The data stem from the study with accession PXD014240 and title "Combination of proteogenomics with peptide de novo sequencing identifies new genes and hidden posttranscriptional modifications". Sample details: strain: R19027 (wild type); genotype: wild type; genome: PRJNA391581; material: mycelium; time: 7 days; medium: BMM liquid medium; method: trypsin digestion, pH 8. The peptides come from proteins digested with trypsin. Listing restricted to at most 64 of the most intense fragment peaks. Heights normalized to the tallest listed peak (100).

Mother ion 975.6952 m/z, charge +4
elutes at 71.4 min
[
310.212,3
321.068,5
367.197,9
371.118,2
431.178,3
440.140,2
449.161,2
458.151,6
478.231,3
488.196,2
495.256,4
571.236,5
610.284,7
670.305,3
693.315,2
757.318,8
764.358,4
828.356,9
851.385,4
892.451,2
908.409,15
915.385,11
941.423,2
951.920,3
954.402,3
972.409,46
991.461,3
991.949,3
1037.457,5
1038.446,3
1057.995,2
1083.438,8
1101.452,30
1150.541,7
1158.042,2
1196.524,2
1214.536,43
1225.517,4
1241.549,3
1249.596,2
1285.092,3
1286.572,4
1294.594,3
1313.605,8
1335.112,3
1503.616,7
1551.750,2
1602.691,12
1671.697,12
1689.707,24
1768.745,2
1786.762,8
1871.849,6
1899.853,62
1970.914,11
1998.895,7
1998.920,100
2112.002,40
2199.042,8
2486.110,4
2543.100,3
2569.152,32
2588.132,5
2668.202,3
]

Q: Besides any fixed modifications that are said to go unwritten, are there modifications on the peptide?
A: Yes. The peptide carries the following: carbamidomethylation on C1, carbamidomethylation on C2 and oxidation on M30.

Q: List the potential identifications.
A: C(cam)C(cam)KPGGWIEHYDVSPLVLSDDGTVLEGSAM(ox)DQYGK (0.99)

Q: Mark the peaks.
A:
m/z 367.197: y3
m/z 495.256: y4
m/z 610.284: y5
m/z 757.318: y6
m/z 828.356: y7
m/z 915.385: y8
m/z 972.409: y9
m/z 1101.452: y10
m/z 1214.536: y11
m/z 1313.605: y12
m/z 321.068: b2
m/z 449.161: b3
m/z 1225.517: b10
m/z 1503.616: b12
m/z 1602.691: b13
m/z 1689.707: b14
m/z 1786.762: b15
m/z 1899.853: b16
m/z 1998.920: b17
m/z 2112.002: b18
m/z 2199.042: b19
m/z 2486.110: b22
m/z 478.231: y4-NH3
m/z 693.315: y6-CH4SO
m/z 764.358: y7-CH4SO
m/z 851.385: y8-CH4SO
m/z 908.409: y9-CH4SO
m/z 954.402: y9-H2O
m/z 1037.457: y10-CH4SO
m/z 1083.438: y10-H2O
m/z 1150.541: y11-CH4SO
m/z 1196.524: y11-H2O
m/z 991.949: y19-H2O++
m/z 1671.697: b14-H2O
m/z 1768.745: b15-H2O
m/z 2569.152: b23-H2O
m/z 2668.202: b24-H2O
m/z 1335.112: b24-NH3++
m/z 1871.849: a16
m/z 1970.914: a17
m/z 310.212: internal-PLV
m/z 431.178: internal-LSDD

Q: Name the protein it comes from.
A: Methyltransferase (SMACR_05314, A0A8S8ZY20), residues 237 to 271.

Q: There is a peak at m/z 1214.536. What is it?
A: That's y11 at m/z 1214.536, in other words the last 11 residues (LEGSAMDQYGK), charge 1+.

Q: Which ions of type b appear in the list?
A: b2, b3, b10, b12, b13, b14, b15, b16, b17, b18, b19 and b22.

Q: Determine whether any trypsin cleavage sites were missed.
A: None were missed.